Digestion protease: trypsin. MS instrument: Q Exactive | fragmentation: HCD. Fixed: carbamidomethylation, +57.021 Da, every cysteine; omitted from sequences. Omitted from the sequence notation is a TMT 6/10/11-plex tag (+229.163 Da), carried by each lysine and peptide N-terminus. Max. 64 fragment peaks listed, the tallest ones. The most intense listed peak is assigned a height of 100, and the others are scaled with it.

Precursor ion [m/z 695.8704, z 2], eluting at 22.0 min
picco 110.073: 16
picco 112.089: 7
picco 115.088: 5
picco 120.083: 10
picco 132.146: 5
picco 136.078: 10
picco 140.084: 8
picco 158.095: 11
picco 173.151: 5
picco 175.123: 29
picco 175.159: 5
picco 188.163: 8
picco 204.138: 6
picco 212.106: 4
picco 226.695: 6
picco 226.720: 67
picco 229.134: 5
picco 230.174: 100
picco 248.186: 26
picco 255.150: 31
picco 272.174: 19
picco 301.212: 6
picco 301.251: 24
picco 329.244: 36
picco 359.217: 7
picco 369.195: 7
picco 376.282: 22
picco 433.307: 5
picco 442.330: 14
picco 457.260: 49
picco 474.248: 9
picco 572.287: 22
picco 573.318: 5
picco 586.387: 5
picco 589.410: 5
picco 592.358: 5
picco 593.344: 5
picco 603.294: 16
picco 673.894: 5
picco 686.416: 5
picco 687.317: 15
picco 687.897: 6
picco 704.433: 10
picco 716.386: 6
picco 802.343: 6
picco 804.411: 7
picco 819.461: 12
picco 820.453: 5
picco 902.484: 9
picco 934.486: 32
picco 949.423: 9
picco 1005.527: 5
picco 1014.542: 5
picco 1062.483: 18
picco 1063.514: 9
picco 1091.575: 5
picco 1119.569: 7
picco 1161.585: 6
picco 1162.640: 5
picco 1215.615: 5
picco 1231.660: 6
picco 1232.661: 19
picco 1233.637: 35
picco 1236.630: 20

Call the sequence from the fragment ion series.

For the precursor at m/z 695.8704 in charge state 2+, the neutral mass is 1389.726 Da.

Reading the y ions from the C-terminus, with water plus a proton (19.018) as the start:
y1 175.123: +156.105 = R
y2 272.174: +97.051 = P
y4 457.260: +185.086 = a mass that would fit A + N, or G + Q
y5 572.287: +115.027 = D
y6 687.317: +115.030 = D
y7 802.343: +115.026 = D
y8 949.423: +147.080 = F
Beyond the last y ion, up to the whole peptide (MH+): 441.31 = a mass that would fit L/I + V, after taking off the terminal +229.16

In the b series, reading runs from the N-terminus and begins at a proton (1.007):
b1 329.244: +328.237 = V with the terminal +229.16
b2 442.330: +113.086 = L/I
b3 589.410: +147.080 = F
b4 704.433: +115.023 = D
b5 819.461: +115.028 = D
b6 934.486: +115.025 = D
b7 1005.527: +71.041 = A
b8 1119.569: +114.042 = N
Taking water and the last b ion from MH+ leaves 253.15 = a mass that would fit P + R

Calculated mass 1389.709 Da; matched peptide VLFDDDANPR. The steps do not tell L from I, so the letters chosen there are not shown by the ladders.

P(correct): 0.99
Labelled peaks:
y1	175.123
y2	272.174
y4	457.260
y5	572.287
y6	687.317
y7	802.343
y8	949.423
b1	329.244
b2	442.330
b3	589.410
b4	704.433
b5	819.461
b6	934.486
b7	1005.527
b8	1119.569
y1-NH3	158.095
y2-NH3	255.150
y3-NH3	369.195
b4-H2O	686.416
a1	301.251
a8	1091.575
internal-NP	212.106
imm(R-NH3)	112.089
imm(F)	120.083
whole tag	230.174
b5 iso1	820.453